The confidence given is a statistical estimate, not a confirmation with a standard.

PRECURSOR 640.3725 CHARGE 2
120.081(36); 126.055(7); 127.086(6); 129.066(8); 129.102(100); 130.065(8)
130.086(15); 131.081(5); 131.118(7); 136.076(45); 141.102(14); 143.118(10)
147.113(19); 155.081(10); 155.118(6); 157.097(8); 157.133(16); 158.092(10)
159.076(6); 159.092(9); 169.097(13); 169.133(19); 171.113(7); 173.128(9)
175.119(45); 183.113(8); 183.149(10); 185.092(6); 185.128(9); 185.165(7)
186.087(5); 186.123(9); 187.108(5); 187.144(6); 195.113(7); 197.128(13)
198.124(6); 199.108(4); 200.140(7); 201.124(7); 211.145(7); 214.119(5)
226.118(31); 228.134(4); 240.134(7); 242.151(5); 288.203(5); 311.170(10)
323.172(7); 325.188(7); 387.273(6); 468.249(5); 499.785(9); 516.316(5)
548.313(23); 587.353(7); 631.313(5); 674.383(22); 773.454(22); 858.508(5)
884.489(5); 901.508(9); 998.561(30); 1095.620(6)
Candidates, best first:
  IAPPQVSAEVLR 0.99
Modifications: none
Monoisotopic mass: 1278.7296 Da
Share of listed intensity explained: 31%
Bond coverage: 10 of 11
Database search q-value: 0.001
Neutral mass: 1278.730 Da
Fragment matches: a2 157.133, y1-NH3 158.092, y1 175.119, b2 185.128, y2 288.203, int(PPQ) 323.172, int(PQV) 325.188, y3 387.273, y9++ 499.785, y4 516.316, y10++ 548.313, y5 587.353, y6 674.383, y7 773.454, y8-NH3 884.489, y8 901.508, y9 998.561, y10 1095.620

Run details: Sample conditions: organism: polyphosphate accumulating organism enrichment (Ca. Accumulibacter, Dechloromonas); material: extracellular polymeric substances of enrichment biomass; treatment: 13C-acetate labelling; medium: mineral medium with acetate and yeast extract; setting: anaerobic-aerobic sequencing batch reactor, end of aerobic phase; extract: alkaline EPS extraction (0.1 M NaOH, 80 °C). Proteolytic enzyme: trypsin. These are HCD spectra acquired on Q Exactive.